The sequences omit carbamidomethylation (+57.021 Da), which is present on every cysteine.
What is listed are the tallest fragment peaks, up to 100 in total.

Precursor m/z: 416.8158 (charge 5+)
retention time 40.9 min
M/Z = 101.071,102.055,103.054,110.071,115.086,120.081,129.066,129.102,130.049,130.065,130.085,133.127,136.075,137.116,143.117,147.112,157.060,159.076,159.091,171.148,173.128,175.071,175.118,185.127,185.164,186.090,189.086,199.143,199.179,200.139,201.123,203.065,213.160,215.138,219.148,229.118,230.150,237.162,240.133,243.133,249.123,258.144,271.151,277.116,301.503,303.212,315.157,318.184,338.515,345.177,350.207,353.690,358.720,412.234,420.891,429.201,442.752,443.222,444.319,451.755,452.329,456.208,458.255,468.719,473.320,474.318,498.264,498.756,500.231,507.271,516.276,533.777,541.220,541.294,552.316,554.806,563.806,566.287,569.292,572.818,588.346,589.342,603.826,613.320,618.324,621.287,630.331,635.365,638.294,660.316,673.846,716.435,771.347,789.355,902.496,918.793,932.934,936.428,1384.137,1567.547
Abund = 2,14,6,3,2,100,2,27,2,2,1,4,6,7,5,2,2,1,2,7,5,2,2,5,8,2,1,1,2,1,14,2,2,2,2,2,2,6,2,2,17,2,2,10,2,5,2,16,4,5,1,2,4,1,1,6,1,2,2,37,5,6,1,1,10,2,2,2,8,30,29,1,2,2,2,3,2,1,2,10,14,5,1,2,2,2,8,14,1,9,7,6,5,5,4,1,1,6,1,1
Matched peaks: 102.055 -> Imm-E; 120.081 -> Imm-F; 129.102 -> y1-H2O; 130.085 -> y1-NH3; 147.112 -> y1; 173.128 -> int IS-CO; 175.071 -> int SD-CO; 200.139 -> y3-NH3^2; 201.123 -> int IS; 203.065 -> int SD; 215.138 -> int IE-CO; 229.118 -> int DI; 230.150 -> int TK; 237.162 -> y4^2; 240.133 -> int EK-H2O; 243.133 -> int IE; 249.123 -> a2; 258.144 -> int EK; 277.116 -> b2; 301.503 -> y8^3; 303.212 -> y2; 345.177 -> int TKD; 350.207 -> y6-NH3^2; 358.720 -> y6^2; 442.752 -> y8-H2O^2; 451.755 -> y8^2; 468.719 -> b8^2; 473.320 -> y4; 507.271 -> y9-H2O^2; 516.276 -> y9^2; 563.806 -> y10-H2O^2; 572.818 -> y10^2; 588.346 -> y5; 621.287 -> b5; 630.331 -> y11^2; 673.846 -> y12^2; 716.435 -> y6; 902.496 -> y8; 936.428 -> b8
Peptide matches: {"FETKDISDIEGEKDGIRK": "high"}
Modified residues: none
Calculated mass: 2079.0484 Da
Error: -2.8 ppm
Explained intensity: 66%
Cleavages seen: 12 of 17
Organism: Homo sapiens
Residues the ladder does not order: F1-E2, T3-D5, G11-E12, G15-I16

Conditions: The sample was prepared from Homo sapiens. The sample: extract: whole proteome; method: triplex SILAC (light/medium/heavy), basic reversed-phase fractionation, Q Exactive; silac mix: light lenalidomide 1 uM, medium lenalidomide 10 uM, heavy DMSO; fraction: 14. The enzyme used for digestion was trypsin. Fragment ions were generated by HCD.